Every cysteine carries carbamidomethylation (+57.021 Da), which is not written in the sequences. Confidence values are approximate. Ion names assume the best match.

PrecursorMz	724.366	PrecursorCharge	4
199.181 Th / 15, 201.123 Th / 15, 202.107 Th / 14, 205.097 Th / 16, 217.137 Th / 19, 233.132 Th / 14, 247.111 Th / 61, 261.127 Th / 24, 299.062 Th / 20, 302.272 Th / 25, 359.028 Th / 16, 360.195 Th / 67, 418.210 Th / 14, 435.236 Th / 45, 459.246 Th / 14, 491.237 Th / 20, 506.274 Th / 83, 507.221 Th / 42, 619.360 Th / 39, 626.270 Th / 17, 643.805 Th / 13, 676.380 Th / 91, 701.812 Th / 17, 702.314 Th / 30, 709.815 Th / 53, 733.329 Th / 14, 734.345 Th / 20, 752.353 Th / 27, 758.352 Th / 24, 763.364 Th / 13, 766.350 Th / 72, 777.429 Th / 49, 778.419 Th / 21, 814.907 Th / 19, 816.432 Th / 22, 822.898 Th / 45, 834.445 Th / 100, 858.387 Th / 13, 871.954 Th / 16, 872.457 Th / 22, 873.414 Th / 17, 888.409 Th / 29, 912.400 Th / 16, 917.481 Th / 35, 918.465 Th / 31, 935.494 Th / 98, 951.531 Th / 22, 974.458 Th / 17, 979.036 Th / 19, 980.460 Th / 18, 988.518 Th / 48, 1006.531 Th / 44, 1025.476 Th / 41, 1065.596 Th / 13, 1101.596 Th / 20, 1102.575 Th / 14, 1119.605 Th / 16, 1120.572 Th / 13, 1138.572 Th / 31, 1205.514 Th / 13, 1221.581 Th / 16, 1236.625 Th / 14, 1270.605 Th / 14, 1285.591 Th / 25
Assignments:
y8 834.445
y9 935.494
y6 676.380
y4 506.274
b13²⁺ 766.350
b3 360.195
b2 247.111
b12²⁺ 709.815
y7 777.429
y10-H2O 988.518
y3 435.236
b14²⁺ 822.898
y10 1006.531
b4 507.221
y5 619.360
y9-H2O 917.481
y9-NH3 918.465
b15²⁺ 888.409
b11-H2O 1285.591
internal M(ox)L 261.127
y8-H2O 816.432
y11-H2O 1101.596
b17²⁺ 980.460
y11 1119.605
b23-H2O²⁺ 1221.581
internal M(ox)L-CO 233.132
y11-NH3 1102.575
b24-NH3²⁺ 1270.605
b6 733.329
y3-NH3 418.210
y9-H2O²⁺ 459.246
Plausible peptides:
- VM(ox)LM(ox)PEDKPETDLIMIATGTGIAPYR - 80%
- VM(ox)LMPEDKPETDLIM(ox)IATGTGIAPYR - 15%
The peaks do not settle the modification site.
Taxon: Ectocarpus siliculosus
Observed mass: 2893.435 Da

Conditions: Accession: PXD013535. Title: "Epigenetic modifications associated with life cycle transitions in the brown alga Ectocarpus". Sample organism: Ectocarpus siliculosus. The sample: strain: Ec32; material: histones from isolated nuclei; extract: acid-extracted histones, SDS-PAGE gel band, protease digest. Peptides were produced with trypsin as the protease. Acquired on Q Exactive HF-X with HCD.